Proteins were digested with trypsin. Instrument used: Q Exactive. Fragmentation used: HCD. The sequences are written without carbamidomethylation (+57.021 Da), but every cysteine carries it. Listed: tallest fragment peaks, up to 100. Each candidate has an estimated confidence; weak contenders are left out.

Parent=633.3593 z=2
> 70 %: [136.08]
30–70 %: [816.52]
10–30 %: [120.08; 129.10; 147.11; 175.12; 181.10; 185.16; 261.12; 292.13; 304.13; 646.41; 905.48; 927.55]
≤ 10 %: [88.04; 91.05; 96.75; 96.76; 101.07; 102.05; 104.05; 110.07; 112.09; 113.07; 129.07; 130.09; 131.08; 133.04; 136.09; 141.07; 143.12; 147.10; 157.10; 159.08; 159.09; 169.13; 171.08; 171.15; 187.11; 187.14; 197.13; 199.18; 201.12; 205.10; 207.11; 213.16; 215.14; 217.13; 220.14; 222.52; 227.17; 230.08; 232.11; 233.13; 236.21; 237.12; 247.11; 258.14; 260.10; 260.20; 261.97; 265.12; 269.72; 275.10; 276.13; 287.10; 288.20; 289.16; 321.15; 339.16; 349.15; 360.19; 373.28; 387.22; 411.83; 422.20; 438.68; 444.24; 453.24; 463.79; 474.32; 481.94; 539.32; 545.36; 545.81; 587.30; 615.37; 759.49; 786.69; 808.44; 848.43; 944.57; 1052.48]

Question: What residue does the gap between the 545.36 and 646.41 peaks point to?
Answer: That is a gap of 101.05, so it matches threonine (T) (residue mass 101.05).

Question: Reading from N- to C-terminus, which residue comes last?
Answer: K (lysine).

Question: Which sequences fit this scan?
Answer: GTYQGLTATILK
Certainty: high, 99%

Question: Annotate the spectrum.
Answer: 147.11 y1; 260.20 y2; 373.28 y3; 474.32 y4; 545.36 y5; 646.41 y6; 759.49 y7; 816.52 y8; 944.57 y9; 159.08 b2; 129.10 y1-H2O; 130.09 y1-NH3; 927.55 y9-NH3; 463.79 y9-H2O^2; 545.81 y10-NH3^2; 141.07 b2-H2O; 304.13 b3-H2O; 131.08 a2; 187.14 int. LT-CO; 197.13 int. LT-H2O; 199.18 int. IL-CO; 215.14 int. LT; 227.17 int. IL; 237.12 int. TY-CO; 247.11 int. TY-H2O; 265.12 int. TY; 292.13 int. YQ; 349.15 int. YQG; 387.22 int. LTAT; 101.07 imm. Q; 136.08 imm. Y